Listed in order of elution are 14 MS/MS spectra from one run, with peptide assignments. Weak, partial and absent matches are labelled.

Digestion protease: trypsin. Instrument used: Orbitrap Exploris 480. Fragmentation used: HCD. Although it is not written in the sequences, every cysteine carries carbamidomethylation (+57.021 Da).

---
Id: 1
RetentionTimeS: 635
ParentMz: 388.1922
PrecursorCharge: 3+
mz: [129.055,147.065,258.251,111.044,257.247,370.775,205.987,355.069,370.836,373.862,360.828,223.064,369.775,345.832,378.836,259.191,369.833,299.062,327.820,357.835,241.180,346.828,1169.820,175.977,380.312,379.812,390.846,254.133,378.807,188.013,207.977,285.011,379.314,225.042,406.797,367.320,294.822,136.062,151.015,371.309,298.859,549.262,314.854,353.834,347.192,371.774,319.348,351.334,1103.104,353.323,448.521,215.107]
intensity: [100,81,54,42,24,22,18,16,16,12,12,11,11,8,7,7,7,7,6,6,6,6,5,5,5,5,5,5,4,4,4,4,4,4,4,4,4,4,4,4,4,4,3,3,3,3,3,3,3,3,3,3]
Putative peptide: none found

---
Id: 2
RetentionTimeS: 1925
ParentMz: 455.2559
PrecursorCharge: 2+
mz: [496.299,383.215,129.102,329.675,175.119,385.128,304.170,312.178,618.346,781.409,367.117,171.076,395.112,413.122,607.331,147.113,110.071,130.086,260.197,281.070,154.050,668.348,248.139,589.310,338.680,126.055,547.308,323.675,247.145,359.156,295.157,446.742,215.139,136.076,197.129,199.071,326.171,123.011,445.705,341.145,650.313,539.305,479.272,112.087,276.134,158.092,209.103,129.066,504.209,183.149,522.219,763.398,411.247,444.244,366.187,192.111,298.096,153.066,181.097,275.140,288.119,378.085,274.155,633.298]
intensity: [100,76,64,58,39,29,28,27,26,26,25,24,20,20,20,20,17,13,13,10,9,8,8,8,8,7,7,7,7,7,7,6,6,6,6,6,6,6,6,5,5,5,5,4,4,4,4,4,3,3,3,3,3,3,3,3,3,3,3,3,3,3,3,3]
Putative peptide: KYTEQLK
Estimated confidence: tentative
Annotation: 129.102: y1-H2O+ | 130.086: y1-NH3+ | 136.076: immonium Y | 147.113: y1+ | 260.197: y2+ | 274.155: b2-H2O+ | 275.140: b2-NH3+ | 446.742: precursor-NH3++ | 618.346: y5+ | 650.313: b5+ | 763.398: b6+ | 781.409: y6+

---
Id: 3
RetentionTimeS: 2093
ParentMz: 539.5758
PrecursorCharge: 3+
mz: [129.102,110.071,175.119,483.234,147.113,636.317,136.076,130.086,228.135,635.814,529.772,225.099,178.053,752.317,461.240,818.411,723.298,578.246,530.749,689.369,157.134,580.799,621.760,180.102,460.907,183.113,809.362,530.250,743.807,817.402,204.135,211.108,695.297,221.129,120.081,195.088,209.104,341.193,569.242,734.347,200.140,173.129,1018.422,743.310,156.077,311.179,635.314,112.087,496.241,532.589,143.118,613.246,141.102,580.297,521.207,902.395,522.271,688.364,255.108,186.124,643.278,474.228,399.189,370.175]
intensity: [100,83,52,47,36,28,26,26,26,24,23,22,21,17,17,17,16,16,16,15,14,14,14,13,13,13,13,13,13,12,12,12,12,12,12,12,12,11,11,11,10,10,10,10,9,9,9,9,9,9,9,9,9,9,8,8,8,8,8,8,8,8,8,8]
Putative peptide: unidentified

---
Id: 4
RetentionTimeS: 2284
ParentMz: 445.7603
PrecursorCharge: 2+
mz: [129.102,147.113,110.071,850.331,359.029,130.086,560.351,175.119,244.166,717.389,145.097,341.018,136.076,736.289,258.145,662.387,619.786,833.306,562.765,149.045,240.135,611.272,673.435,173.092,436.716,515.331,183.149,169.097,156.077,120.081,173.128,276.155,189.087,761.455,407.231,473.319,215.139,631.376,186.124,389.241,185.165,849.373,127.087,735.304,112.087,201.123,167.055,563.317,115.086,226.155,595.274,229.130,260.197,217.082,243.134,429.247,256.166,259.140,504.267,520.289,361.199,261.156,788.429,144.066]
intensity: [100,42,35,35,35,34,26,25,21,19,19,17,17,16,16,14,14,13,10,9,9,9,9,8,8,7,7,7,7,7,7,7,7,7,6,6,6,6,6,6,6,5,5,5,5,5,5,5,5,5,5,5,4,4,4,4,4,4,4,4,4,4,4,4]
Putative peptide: KMSAVLGGK
Estimated confidence: tentative
Annotation: 129.102: y1-H2O+ | 130.086: y1-NH3+ | 147.113: y1+ | 186.124: y2-H2O+ | 259.140: b5++ | 261.156: y3+ | 631.376: y7+

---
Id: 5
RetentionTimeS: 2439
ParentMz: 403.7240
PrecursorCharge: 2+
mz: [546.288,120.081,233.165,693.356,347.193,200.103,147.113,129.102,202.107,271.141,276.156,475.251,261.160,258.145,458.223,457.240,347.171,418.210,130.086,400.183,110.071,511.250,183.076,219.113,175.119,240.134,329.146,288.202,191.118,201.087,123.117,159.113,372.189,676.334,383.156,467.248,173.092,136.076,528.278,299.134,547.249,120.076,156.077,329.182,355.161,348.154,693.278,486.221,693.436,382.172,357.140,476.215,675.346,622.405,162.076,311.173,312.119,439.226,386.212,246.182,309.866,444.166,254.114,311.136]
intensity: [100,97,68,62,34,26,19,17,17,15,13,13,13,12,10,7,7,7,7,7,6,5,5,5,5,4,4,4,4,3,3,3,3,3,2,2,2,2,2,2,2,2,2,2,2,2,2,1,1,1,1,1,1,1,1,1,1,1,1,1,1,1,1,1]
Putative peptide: LFAQAEK
Estimated confidence: good
Mods: none; Elemental formula: C37H59N9O11; Calculated mass: 805.4334 Da
Annotation: 120.081: immonium F | 129.102: y1-H2O+ | 130.086: y1-NH3+ | 147.113: y1+ | 173.092: internal AE-CO | 183.076: internal AE-H2O | 191.118: internal FA-CO | 200.103: internal AQ | 201.087: internal AE | 219.113: internal FA | 233.165: a2+ | 258.145: y2-H2O+ | 261.160: b2+ | 271.141: internal AQA | 276.156: y2+ | 311.136: internal QAE-H2O | 329.146: internal QAE | 329.182: y3-H2O+ | 347.171: internal FAQ | 347.193: y3+ | 400.183: internal AQAE | 418.210: internal FAQA | 457.240: y4-H2O+ | 458.223: y4-NH3+ | 475.251: y4+ | 528.278: y5-H2O+ | 546.288: y5+ | 675.346: y6-H2O+ | 676.334: y6-NH3+ | 693.356: y6+

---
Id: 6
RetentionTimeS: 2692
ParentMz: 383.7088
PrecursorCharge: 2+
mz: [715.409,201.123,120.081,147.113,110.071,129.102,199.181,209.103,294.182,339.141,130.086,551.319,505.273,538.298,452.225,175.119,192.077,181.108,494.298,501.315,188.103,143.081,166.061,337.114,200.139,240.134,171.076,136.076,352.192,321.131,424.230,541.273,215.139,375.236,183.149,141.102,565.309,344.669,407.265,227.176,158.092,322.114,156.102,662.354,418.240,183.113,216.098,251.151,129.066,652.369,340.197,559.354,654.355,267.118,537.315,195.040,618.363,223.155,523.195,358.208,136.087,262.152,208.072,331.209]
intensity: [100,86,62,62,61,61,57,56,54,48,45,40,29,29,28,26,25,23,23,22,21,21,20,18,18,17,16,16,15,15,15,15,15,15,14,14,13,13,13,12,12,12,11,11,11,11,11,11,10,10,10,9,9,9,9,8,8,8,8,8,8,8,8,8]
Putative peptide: NTGSLFK
Estimated confidence: good
Mods: none; Elemental formula: C34H55N9O11; Calculated mass: 765.4021 Da
Annotation: 120.081: immonium F | 129.102: y1-H2O+ | 130.086: y1-NH3+ | 147.113: y1+ | 188.103: a2+ | 216.098: b2+ | 294.182: y2+ | 407.265: y3+ | 494.298: y4+ | 551.319: y5+ | 652.369: y6+

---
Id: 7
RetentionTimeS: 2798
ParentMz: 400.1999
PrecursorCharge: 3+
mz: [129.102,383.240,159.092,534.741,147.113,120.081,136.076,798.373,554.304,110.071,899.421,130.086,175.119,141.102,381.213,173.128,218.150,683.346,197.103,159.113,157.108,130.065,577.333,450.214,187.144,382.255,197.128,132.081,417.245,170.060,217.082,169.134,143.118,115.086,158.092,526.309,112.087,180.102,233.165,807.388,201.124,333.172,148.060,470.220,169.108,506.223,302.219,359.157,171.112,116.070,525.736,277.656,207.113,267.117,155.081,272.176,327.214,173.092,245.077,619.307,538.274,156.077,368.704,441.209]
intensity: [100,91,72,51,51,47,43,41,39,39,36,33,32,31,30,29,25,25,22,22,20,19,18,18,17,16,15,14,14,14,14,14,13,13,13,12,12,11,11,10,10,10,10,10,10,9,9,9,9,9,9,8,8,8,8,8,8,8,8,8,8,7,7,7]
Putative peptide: no confident match

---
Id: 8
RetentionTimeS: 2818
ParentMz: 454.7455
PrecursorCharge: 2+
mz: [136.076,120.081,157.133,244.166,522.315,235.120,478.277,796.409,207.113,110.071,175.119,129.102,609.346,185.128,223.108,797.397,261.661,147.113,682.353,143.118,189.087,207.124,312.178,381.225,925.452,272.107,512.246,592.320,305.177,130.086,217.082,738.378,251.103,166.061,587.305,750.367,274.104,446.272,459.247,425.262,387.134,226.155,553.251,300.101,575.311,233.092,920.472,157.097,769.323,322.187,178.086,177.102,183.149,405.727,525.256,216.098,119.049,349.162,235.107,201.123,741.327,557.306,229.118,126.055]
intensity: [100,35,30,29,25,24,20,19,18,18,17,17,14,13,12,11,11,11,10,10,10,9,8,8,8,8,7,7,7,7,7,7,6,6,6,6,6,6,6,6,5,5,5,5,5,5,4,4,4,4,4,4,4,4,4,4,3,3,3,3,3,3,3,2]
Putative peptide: GIYEAVTR
Estimated confidence: fair
Annotation: 136.076: immonium Y | 143.118: a2+ | 175.119: y1+ | 446.272: y4+ | 557.306: y5-H2O+ | 575.311: y5+ | 738.378: y6+
Likely interfering peptide: LAYSEGFNPHPK (3+, m/z 453.89): 147.113: y1+ | 185.128: b2+ | 244.166: y2+ | 381.225: y3+ | 478.277: y4+ | 592.320: y5+ | 796.409: y7+ | 925.452: y8+

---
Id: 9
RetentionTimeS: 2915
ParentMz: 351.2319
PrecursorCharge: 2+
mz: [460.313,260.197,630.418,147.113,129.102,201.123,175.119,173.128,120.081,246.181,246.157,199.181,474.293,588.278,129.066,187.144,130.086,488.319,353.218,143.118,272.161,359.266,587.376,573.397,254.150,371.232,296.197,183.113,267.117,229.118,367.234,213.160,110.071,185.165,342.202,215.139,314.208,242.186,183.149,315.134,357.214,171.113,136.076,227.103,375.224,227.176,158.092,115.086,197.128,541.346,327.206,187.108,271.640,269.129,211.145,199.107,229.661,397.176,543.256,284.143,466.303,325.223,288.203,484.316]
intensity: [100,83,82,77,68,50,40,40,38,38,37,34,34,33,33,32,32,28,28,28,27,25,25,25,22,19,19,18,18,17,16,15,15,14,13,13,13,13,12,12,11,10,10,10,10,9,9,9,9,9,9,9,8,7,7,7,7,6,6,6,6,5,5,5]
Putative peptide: AGITVLK
Estimated confidence: good
Mods: none; Elemental formula: C32H60N8O9; Calculated mass: 700.4483 Da
Annotation: 129.066: b2+ | 129.102: y1-H2O+ | 130.086: y1-NH3+ | 147.113: y1+ | 242.186: y2-H2O+ | 254.150: internal GIT-H2O | 260.197: y2+ | 272.161: internal GIT | 296.197: internal ITV-H2O | 314.208: internal ITV | 359.266: y3+ | 371.232: internal GITV | 460.313: y4+ | 573.397: y5+ | 630.418: y6+

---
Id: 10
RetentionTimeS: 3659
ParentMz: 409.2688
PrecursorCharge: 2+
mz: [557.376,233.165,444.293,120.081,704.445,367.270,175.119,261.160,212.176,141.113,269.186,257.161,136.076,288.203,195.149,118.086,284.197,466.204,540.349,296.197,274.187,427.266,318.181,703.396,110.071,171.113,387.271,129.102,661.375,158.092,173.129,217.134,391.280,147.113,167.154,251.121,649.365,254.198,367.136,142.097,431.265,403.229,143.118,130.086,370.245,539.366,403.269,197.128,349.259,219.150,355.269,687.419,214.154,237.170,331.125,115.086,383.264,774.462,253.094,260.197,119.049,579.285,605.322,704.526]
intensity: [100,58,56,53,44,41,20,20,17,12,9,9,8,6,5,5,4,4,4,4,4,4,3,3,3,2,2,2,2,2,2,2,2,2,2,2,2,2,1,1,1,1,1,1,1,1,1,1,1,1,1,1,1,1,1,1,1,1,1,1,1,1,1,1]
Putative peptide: IFIGIVR
Estimated confidence: good
Mods: none; Elemental formula: C40H68N10O8; Calculated mass: 816.5222 Da
Annotation: 120.081: immonium F | 143.118: internal IG-CO | 158.092: y1-NH3+ | 171.113: internal IG | 175.119: y1+ | 233.165: a2+ | 257.161: y2-NH3+ | 261.160: b2+ | 274.187: y2+ | 284.197: internal IGI | 318.181: internal FIG | 370.245: y3-NH3+ | 383.264: internal IGIV | 387.271: y3+ | 403.269: a4+ | 427.266: y4-NH3+ | 431.265: b4+ | 444.293: y4+ | 540.349: y5-NH3+ | 557.376: y5+ | 687.419: y6-NH3+ | 704.445: y6+

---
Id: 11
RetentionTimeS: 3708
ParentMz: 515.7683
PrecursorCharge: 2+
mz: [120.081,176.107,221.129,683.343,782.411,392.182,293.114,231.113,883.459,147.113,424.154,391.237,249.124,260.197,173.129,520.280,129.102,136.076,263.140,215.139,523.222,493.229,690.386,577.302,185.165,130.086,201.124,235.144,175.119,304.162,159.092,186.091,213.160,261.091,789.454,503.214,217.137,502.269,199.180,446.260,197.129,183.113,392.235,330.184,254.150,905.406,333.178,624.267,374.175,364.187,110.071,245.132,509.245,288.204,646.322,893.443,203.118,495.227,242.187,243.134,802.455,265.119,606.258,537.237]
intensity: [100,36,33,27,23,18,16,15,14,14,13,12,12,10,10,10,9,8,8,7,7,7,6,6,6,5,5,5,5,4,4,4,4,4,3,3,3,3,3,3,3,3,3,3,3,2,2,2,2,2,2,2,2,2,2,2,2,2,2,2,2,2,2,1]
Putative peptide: FTVYEMIK
Estimated confidence: firm
Mods: none; Elemental formula: C49H75N9O13S; Calculated mass: 1029.5205 Da
Annotation: 120.081: immonium F | 129.102: y1-H2O+ | 130.086: y1-NH3+ | 136.076: immonium Y | 147.113: y1+ | 173.129: internal TV-CO | 183.113: internal TV-H2O | 201.124: internal TV | 217.137: internal MI-CO | 221.129: a2+ | 231.113: b2-H2O+ | 235.144: internal VY-CO | 242.187: y2-H2O+ | 245.132: internal MI | 249.124: b2+ | 260.197: y2+ | 261.091: internal EM | 263.140: internal VY | 265.119: internal YE-CO | 293.114: internal YE | 330.184: b3-H2O+ | 364.187: internal TVY | 374.175: internal EMI | 391.237: y3+ | 392.182: internal VYE | 424.154: internal YEM | 493.229: internal TVYE | 502.269: y4-H2O+ | 520.280: y4+ | 523.222: internal VYEM | 537.237: internal YEMI | 683.343: y5+ | 782.411: y6+ | 883.459: y7+

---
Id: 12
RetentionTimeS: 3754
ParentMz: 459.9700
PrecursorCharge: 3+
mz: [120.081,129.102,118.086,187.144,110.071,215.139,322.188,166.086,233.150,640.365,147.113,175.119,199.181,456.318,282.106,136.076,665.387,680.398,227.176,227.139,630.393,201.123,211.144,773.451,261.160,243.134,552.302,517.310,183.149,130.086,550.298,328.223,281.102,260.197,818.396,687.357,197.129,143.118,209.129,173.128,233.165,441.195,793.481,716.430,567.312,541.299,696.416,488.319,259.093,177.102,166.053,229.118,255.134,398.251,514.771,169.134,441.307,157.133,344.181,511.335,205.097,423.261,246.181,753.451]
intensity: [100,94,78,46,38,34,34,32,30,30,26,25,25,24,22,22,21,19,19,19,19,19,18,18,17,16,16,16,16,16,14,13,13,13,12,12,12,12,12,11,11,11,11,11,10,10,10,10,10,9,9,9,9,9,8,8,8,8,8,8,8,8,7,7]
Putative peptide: IRQLQGLIPLVK
Estimated confidence: good
Mods: none; Elemental formula: C64H116N18O15; Calculated mass: 1376.8868 Da
Annotation: 129.102: y1-H2O+ | 130.086: y1-NH3+ | 147.113: y1+ | 246.181: y2+ | 398.251: b3+ | 456.318: y4+ | 511.335: b4+ | 696.416: b6+

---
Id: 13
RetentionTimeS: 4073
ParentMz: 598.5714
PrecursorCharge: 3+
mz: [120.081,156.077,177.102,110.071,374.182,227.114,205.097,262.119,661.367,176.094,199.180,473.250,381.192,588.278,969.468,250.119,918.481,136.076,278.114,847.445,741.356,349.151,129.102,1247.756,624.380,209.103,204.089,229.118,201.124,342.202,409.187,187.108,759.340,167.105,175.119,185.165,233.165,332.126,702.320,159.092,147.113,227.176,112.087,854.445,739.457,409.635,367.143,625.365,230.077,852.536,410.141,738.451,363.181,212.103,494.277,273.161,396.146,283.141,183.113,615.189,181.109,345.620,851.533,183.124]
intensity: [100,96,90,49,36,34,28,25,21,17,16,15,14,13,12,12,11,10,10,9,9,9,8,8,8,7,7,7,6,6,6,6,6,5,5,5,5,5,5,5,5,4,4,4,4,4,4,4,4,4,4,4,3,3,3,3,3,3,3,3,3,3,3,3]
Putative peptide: no confident match

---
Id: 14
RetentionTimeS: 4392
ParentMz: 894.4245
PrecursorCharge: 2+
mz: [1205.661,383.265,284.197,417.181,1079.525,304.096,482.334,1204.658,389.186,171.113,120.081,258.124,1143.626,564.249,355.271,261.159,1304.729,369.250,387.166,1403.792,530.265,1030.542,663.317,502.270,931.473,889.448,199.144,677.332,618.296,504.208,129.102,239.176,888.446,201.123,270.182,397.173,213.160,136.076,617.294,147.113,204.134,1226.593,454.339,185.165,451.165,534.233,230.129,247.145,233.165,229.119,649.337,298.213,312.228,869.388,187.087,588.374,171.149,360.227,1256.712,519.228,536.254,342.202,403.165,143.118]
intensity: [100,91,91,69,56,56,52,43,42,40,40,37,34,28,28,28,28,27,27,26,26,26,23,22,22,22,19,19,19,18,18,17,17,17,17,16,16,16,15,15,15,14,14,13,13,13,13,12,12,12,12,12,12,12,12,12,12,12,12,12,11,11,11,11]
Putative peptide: EGIDFFPLSVDYEEK
Estimated confidence: fair
Annotation: 120.081: immonium F | 129.102: y1-H2O+ | 136.076: immonium Y | 147.113: y1+ | 397.173: b4-H2O+ | 869.388: y7+ | 1079.525: y9+ | 1226.593: y10+
Likely interfering peptide: VALVVVPDYQLSLAIGK (2+, m/z 893.03): 171.113: b2+ | 204.134: y2+ | 284.197: b3+ | 383.265: b4+ | 482.334: b5+ | 588.374: y6+ | 1204.658: y11+